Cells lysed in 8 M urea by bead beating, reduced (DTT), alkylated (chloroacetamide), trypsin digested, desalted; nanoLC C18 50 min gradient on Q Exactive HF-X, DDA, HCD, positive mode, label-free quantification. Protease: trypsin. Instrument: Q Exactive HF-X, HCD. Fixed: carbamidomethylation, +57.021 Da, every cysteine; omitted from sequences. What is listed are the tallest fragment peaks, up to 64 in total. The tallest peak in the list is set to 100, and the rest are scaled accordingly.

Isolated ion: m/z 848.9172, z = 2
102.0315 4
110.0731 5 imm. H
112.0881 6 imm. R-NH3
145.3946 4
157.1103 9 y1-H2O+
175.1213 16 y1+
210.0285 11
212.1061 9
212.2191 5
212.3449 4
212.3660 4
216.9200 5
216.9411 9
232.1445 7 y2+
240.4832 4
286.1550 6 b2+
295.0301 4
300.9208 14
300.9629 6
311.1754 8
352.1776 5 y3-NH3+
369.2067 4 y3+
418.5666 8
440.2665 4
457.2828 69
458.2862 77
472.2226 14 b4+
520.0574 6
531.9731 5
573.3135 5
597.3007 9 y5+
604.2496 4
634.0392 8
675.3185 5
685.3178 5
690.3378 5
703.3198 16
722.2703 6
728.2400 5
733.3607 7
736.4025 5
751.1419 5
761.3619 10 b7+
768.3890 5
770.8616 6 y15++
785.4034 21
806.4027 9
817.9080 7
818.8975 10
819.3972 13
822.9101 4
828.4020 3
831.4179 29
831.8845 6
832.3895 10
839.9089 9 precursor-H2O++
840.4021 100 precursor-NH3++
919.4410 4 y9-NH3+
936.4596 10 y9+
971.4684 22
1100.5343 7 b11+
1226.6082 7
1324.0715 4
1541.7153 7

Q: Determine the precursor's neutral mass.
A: Take the m/z, subtract 1.00728, multiply what remains by 2, and you get 1695.820 Da.

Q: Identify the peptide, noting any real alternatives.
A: REGEAFAPGANPMHGR
Match confidence: very strong